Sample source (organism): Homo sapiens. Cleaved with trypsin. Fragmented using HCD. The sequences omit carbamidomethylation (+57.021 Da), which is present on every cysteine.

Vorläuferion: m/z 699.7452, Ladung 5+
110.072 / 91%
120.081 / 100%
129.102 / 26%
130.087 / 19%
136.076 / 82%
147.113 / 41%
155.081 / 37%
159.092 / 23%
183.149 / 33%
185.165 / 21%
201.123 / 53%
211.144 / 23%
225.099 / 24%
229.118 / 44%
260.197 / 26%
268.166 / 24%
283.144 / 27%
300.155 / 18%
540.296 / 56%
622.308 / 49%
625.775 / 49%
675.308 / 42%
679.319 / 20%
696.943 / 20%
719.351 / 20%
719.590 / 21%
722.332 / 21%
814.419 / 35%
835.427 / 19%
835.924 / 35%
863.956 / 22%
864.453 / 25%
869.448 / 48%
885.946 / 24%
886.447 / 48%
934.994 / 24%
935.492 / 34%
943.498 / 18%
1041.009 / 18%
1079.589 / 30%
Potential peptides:
  HSLFHPEDTGQ[+0.9840]VFQVSHSFPHPLYDMSLLK, fairly confident, 90%
PTMs: deamidation on Q11
Elemental formula: C161H232N40O46S
Precursor error: +3.7 ppm
Explained intensity: 65%
Source protein: Prostate-specific antigen (KLK3, P07288)
Protein positions: 78-107
Measured neutral mass: 3493.690 Da
Order taken from the database: H1-S2, L3-H5, E7-Q11, F13-V15, S16-H21, P22-L23, Y24-L28
Matched peaks:
  110.072 immonium H
  120.081 immonium F
  129.102 y1-H2O
  130.087 y1-NH3
  136.076 immonium Y
  147.113 y1
  183.149 internal-PL-CO
  201.123 internal-SL
  211.144 internal-PL
  225.099 b2
  229.118 internal-Q[+0.9840]V
  260.197 y2
  540.296 y9^2
  622.308 b5
  625.775 b11^2
  675.308 b12^2
  719.351 b6
  869.448 y7
  886.447 y15^2
  1079.589 y9